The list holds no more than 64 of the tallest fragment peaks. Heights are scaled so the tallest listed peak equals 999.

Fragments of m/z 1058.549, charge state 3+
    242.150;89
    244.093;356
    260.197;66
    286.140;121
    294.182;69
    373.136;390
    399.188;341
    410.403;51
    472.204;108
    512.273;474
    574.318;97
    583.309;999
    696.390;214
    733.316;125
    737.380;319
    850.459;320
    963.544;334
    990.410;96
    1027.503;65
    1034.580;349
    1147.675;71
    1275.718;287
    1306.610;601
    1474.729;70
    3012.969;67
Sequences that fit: {"[Carbamyl]-NKDQEVNFQEYVTFLGALALIYNEALK": "90%"}
Modified residues: carbamylation on the N-terminus
Formula: C145H221N35O45
Theoretical neutral mass: 3172.6081 Da
Backbone bonds with an ion: 8 of 26
From protein: Protein S100-A6 (S100A6, P06703)
Position in protein: 63-89
Neutral mass: 3172.625 Da
Residues the ladder does not order: N1-L15, G16-A17, N23-A25, L26-K27
Fragment ions:
- internal-LGA, 242.150
- y2, 260.197
- internal-DQE, 373.136
- internal-DQEV, 472.204
- y5, 574.318
- y6, 737.380
- y7, 850.459
- y8, 963.544
- y9, 1034.580
- y10, 1147.675
- y12, 1275.718

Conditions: The analysed material came from Homo sapiens. Experimental condition: material: cell line; strain: JHOS4. Peptides were generated by digestion with trypsin. Fragmented using HCD.